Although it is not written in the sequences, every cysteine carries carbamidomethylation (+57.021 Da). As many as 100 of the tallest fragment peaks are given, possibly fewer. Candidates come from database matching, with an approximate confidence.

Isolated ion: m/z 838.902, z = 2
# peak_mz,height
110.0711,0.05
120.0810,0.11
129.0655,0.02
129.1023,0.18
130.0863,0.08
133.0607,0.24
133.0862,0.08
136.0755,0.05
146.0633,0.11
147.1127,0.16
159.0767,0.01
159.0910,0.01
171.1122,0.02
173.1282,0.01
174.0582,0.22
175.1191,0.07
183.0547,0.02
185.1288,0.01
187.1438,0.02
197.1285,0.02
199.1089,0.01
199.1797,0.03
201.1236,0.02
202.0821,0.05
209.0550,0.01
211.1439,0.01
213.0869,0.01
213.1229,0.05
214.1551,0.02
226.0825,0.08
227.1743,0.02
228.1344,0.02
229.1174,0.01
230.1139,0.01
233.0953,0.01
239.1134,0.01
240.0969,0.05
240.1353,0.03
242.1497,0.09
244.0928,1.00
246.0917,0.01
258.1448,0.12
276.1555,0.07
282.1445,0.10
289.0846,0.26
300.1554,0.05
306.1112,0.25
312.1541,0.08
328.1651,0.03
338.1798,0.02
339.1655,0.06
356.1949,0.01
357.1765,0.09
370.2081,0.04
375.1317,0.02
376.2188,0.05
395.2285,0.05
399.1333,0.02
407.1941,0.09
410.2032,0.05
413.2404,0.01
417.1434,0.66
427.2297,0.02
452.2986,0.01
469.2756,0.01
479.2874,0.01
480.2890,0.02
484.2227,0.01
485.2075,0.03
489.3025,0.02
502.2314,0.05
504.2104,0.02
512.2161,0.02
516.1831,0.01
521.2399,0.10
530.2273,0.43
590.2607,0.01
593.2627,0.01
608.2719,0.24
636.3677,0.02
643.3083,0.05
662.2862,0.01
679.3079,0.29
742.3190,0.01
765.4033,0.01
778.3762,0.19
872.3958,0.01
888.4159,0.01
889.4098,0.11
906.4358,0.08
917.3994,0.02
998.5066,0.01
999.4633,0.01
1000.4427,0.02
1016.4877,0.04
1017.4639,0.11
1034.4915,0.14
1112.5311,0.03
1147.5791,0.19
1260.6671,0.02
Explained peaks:
- y1-H2O+, 129.1023
- y1-NH3+, 130.0863
- a1+, 146.0633
- y1+, 147.1127
- int AS, 159.0767
- int VA, 171.1122
- b1+, 174.0582
- int LL-CO, 199.1797
- int SN, 202.0821
- int QL-CO, 214.1551
- int LL, 227.1743
- int QV, 228.1344
- int QL, 242.1497
- int DQ, 244.0928
- int NM, 246.0917
- y2-H2O+, 258.1448
- y2+, 276.1555
- b2+, 289.0846
- int QQV, 356.1949
- int DQL, 357.1765
- int LQQ, 370.2081
- int NME, 375.1317
- b3-H2O+, 399.1333
- y3+, 407.1941
- b3+, 417.1434
- int QQVA, 427.2297
- int LQQV, 469.2756
- a4+, 502.2314
- y4-NH3+, 504.2104
- b4-H2O+, 512.2161
- y4+, 521.2399
- b4+, 530.2273
- y5-H2O+, 590.2607
- y5+, 608.2719
- b5+, 643.3083
- y6-NH3+, 662.2862
- y6+, 679.3079
- y7+, 778.3762
- y8-H2O+, 888.4159
- y8-NH3+, 889.4098
- y8+, 906.4358
- b8+, 998.5066
- y9-H2O+, 1016.4877
- y9-NH3+, 1017.4639
- y9+, 1034.4915
- y10+, 1147.5791
- y11+, 1260.6671
Assignment: (ac)-MDQLLQQVASNMEK (firm)
PTMs: acetylation on the N-terminus; Elemental formula: C69H117N19O25S2; Calculated monoisotopic mass: 1675.7909 Da; Matched intensity: 73%; Backbone bonds with an ion: 13 of 13; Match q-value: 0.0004; From protein: Thioredoxin domain-containing protein 9 (LOC118281199, A0A2H1WGX7); Residues: 1-14; Organism: Spodoptera frugiperda; Observed mass: 1675.789 Da

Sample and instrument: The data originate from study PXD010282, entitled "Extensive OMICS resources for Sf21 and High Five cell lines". Organisms in this study: Spodoptera frugiperda and Trichoplusia ni. Sample conditions: strain: Sf21; material: cells; extract: tryptic peptides, high pH reversed-phase prefractionated; method: MaxQuant Andromeda peak list, HCD FTMS. The enzyme used for digestion was trypsin. These are deconvoluted peaks, so an ion of higher charge, the precursor included, can appear at its 1+ m/z.